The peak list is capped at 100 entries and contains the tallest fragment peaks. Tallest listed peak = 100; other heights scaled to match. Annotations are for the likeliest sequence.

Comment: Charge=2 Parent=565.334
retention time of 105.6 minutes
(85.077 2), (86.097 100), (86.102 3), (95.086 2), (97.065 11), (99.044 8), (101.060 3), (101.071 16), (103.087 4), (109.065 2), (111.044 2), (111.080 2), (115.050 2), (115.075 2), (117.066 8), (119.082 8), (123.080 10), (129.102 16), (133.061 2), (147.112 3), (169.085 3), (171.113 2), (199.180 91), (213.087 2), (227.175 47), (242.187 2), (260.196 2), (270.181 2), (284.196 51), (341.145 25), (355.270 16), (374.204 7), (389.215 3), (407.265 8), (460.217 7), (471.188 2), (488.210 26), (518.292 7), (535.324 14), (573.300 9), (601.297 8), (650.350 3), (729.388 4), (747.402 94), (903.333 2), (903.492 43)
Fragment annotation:
- y1 +K, 147.112
- y2 +I, 260.196
- y3 +F, 407.265
- y4 +Q, 535.324
- y5 +D, 650.350
- y6 +P, 747.402
- y6++, 374.204
- y8 +GV, 903.492
- b2 +LL, 227.175
- b3 +G, 284.196
- y1-H2O, 129.102
- y2-H2O, 242.187
- y4-NH3, 518.292
- y6-H2O, 729.388
- a2, 199.180
- internal LG, 171.113
- internal PD, 213.087
- internal LGV, 270.181
- internal PDQ, 341.145
- internal QFI, 389.215
- internal PDQF, 488.210
- internal PDQFI, 601.297
- L/I immonium, 86.097
- Q immonium, 101.071
Sequences that fit:
  LLGVPDQFIK - very high
Mods: none | Calculated mass: 1128.6543 Da | Share of listed intensity explained: 84% | Protein: GMP synthase [glutamine-hydrolyzing] (CHLRE_02g092900v5, Q84UB2) | Location: 399-408 | Precursor neutral mass: 1128.653 Da | Order not shown by the fragments: none

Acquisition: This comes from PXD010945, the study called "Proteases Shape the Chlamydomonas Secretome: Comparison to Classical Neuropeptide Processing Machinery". Sampled organism(s): Chlamydomonas reinhardtii. Experimental condition: material: soluble secretome of mating gametes; extract: SDS-PAGE gel slice, tryptic digest. Proteolysis: trypsin. Recorded on Orbitrap Fusion.